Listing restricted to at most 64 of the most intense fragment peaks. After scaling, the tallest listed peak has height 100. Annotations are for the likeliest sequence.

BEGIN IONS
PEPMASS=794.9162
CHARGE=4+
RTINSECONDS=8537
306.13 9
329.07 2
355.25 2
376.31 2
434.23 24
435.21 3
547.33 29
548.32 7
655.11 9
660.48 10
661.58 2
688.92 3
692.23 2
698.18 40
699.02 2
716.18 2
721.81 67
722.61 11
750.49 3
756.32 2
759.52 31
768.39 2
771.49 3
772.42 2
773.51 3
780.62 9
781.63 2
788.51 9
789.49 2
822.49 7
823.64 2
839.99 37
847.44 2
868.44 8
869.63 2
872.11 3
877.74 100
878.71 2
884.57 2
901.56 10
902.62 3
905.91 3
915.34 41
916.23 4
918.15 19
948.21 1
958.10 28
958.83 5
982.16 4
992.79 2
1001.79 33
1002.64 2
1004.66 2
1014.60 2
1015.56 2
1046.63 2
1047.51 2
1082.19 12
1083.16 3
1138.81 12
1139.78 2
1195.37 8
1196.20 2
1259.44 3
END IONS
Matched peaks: 877.74 -> b22+++, 721.81 -> b18+++ or y12++, 915.34 -> b23+++, 698.18 -> b17+++, 839.99 -> b21+++, 1001.79 -> b25+++, 759.52 -> b19+++, 547.33 -> y4+, 434.23 -> y3+, 918.15 -> b15++, 1082.19 -> b18++, 1138.81 -> b19++, 660.48 -> y5+, 901.56 -> y7+, 655.11 -> b16+++, 788.51 -> y6+, 306.13 -> y2+, 1195.37 -> b20++, 868.44 -> b14++, 548.32 -> y4+ iso1, 982.16 -> b16++, 435.21 -> y3+ iso1, 1259.44 -> b21++, 771.49 -> y6-NH3+, 902.62 -> y7+ iso1, 688.92 -> b11++, 661.58 -> y5+ iso1, 789.49 -> y6+ iso1, 1046.63 -> b17++, 1014.60 -> y8+, 1015.56 -> y8+ iso1
Suggested sequence: (tmt)-THLLSAAQGHMDEDVQEALLQIIQMR
How sure: very strong, 99%
Modified residues: a TMT 6/10/11-plex tag on the N-terminus
Molecular formula: C133[13C]4H227N38[15N]O43S2
Theoretical neutral mass: 3175.6321 Da
Explained intensity: 82%
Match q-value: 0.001
Source protein: Uveal autoantigen with coiled-coil domains and ankyrin repeats (UACA, Q9BZF9)
Organism: Homo sapiens
Stretches of unproven order: T1-M11, D12-D14

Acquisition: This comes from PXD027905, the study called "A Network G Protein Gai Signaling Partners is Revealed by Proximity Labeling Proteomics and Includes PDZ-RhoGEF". Sample from Homo sapiens. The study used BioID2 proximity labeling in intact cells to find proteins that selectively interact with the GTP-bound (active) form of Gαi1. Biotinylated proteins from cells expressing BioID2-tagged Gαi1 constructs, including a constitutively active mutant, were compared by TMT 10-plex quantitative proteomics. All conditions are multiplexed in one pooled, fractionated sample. Peptides were generated by digestion with trypsin. MS instrument: Orbitrap Fusion | fragmentation: CID. Fragment m/z values are accurate only to about 0.5.